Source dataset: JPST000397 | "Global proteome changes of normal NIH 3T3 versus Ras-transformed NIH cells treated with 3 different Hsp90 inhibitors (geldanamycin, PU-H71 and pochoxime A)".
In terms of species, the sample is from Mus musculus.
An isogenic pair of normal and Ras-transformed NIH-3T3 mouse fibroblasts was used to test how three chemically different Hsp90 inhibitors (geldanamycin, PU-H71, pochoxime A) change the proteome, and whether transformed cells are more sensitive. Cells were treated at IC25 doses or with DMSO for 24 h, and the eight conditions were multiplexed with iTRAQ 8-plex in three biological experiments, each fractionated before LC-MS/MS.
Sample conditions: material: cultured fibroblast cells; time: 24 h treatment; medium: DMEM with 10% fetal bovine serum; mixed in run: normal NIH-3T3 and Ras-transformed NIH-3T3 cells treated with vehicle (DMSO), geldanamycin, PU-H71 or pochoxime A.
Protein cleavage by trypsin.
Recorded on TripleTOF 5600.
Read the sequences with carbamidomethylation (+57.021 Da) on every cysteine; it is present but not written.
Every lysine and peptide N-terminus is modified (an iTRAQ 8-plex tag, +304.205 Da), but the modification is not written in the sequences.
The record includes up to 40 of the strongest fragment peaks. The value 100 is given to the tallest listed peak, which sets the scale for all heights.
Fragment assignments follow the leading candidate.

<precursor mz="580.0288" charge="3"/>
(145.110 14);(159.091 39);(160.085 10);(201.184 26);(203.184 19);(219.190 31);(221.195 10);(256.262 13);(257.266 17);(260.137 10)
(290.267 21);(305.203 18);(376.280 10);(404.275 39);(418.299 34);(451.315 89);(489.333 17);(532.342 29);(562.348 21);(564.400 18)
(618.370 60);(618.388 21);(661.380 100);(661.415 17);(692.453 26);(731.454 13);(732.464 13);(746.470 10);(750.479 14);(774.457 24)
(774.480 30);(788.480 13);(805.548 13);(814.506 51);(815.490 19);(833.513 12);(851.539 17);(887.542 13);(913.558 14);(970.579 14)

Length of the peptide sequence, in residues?
It contains 9 residues.

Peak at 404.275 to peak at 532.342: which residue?
Delta = 128.067; match: glutamine (Q) (residue mass 128.059).

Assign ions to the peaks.
b3	661.380
y1	451.315
immonium W	159.091
b1	404.275
b2	532.342
b4	774.457
y2	564.400
y4	851.539
b6-18	970.579
y3	750.479
y3-18	732.464
b5	887.542
y4-18	833.513
a1	376.280
a4	746.470

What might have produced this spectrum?
VQEIITWLK (secure, 99%)

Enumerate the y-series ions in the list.
y1, y2, y3 and y4.

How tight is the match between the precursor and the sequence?
The error is -0.3 ppm relative to the theoretical m/z of 580.0289.

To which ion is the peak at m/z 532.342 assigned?
m/z 532.342 is labelled b2, which refers to the first 2 residues (VQ), charge 1+.